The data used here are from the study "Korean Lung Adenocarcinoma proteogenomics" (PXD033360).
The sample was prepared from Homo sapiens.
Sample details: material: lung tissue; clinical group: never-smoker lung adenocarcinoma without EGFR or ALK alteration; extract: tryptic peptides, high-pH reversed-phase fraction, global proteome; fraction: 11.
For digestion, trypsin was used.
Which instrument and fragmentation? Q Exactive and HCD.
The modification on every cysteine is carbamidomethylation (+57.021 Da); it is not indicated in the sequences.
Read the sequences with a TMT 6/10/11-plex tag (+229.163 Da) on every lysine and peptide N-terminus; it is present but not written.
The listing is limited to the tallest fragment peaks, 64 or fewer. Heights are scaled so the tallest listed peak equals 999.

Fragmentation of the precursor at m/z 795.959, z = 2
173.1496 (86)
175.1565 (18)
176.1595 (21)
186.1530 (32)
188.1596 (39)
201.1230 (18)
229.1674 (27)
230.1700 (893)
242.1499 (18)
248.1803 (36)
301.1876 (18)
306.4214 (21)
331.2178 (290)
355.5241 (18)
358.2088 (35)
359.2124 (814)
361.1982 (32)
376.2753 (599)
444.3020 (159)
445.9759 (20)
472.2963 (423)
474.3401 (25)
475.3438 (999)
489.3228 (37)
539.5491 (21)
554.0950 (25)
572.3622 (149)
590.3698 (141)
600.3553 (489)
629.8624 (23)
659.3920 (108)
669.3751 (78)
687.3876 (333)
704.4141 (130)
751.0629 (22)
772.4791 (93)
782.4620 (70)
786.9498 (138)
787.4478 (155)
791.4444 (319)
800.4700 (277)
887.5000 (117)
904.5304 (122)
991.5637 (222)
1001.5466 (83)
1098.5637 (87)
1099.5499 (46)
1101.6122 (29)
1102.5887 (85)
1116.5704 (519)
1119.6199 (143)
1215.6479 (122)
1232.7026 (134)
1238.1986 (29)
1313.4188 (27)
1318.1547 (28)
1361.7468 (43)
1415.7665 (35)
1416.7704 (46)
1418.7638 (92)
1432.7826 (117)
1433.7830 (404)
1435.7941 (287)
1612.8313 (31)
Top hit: ELQSLSNDVK
Probability: 99%
Bond coverage: 9 of 9
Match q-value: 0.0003
Protein: Multimerin-2 (MMRN2, Q9H8L6)
Protein positions: 700-709
Species: Homo sapiens
Neutral mass: 1589.903 Da
Matched peaks: 201.1230 SL internal; 230.1700 cleaved tag; 242.1499 LQ internal; 331.2178 a1; 359.2124 b1; 376.2753 y1; 444.3020 a2; 472.2963 b2; 475.3438 y2; 572.3622 a3; 590.3698 y3; 600.3553 b3; 659.3920 a4; 669.3751 b4-H2O; 687.3876 b4; 704.4141 y4; 772.4791 a5; 782.4620 b5-H2O; 786.9498 parent-H2O^2; 787.4478 parent-NH3^2; 791.4444 y5; 800.4700 b5; 887.5000 b6; 904.5304 y6; 991.5637 y7; 1001.5466 b7; 1098.5637 b8-H2O; 1099.5499 b8-NH3; 1101.6122 y8-H2O; 1102.5887 y8-NH3; 1116.5704 b8; 1119.6199 y8; 1215.6479 b9; 1232.7026 y9